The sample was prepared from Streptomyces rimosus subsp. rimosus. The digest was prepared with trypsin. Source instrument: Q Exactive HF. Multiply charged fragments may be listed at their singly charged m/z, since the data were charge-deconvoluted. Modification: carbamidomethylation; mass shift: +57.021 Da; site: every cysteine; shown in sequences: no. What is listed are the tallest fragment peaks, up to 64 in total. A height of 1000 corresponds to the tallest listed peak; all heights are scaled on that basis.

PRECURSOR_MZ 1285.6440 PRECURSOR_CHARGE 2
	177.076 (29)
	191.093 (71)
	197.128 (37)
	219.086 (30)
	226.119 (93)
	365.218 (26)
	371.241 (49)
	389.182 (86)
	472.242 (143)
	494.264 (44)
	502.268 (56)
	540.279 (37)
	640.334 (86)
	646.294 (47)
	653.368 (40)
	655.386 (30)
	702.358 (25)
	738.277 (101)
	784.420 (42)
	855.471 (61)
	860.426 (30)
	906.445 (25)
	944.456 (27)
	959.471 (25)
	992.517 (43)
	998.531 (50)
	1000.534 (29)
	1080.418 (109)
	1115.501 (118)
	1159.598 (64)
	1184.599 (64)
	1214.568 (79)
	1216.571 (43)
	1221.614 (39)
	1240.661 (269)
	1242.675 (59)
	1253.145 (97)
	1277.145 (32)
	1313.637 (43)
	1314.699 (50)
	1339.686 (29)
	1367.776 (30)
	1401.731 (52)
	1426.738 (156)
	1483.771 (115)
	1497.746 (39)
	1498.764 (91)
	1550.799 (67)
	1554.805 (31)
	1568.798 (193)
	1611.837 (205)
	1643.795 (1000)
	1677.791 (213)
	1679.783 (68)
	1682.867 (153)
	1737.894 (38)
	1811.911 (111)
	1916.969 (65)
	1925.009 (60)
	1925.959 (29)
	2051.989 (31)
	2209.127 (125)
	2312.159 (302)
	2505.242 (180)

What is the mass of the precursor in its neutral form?
By the relation M = (m/z − 1.00728) × 2, M is 2569.273 Da.

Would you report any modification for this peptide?
No modification to report.

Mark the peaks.
371.241 (y3), 389.182 (internal-PQY), 502.268 (internal-PQYI), 646.294 (b5), 655.386 (y7), 784.420 (y8), 855.471 (y9), 906.445 (y19++), 959.471 (b8), 992.517 (y10), 1214.568 (b12-NH3), 1240.661 (y12), 1277.145 (prec-NH3++), 1313.637 (b13-NH3), 1339.686 (y13), 1426.738 (y14), 1483.771 (y15), 1554.805 (y16), 1611.837 (y17), 1682.867 (y18), 1811.911 (y19), 1925.009 (y20)

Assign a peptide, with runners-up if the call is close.
WAPQYIEAGAGSVTFHAEAAAAPVR
Certainty: 99%
Other possibilities: none